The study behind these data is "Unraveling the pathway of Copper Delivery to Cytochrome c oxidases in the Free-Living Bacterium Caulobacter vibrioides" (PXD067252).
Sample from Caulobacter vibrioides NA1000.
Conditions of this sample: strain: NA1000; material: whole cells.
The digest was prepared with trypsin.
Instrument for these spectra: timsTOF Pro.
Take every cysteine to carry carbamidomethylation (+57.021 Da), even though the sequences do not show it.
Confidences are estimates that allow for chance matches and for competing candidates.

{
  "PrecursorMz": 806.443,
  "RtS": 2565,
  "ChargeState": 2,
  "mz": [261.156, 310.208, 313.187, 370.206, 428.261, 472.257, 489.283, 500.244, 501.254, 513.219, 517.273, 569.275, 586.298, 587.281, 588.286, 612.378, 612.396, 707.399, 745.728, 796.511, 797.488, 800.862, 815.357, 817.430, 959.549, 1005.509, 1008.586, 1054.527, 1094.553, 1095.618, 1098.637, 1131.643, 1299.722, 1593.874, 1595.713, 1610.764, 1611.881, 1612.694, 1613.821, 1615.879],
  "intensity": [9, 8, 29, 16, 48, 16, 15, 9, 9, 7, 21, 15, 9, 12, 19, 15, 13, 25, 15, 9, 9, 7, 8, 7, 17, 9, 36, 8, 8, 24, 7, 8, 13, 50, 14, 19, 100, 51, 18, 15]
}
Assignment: QALGFSPDLAALPGVR
Confidence: very likely, 90%
Elemental formula: C73H118N20O21
Explained intensity: 49%
Bond coverage: 7 of 15
Species: Caulobacter vibrioides
Residues the ladder does not order: Q1-L3, P7-D8, L9-A10, A11-L12, P13-R16
Peaks accounted for:
- b(3), 313.187
- b(4), 370.206
- y(4), 428.261
- a(5), 489.283
- b(5)-NH3, 500.244
- b(5), 517.273
- b(6)-H2O, 586.298
- b(6)-NH3, 587.281
- y(6), 612.378
- y(8), 796.511
- y(10), 1008.586
- b(11)-NH3, 1054.527
- y(11), 1095.618
- y(13), 1299.722
- precursor, 1611.881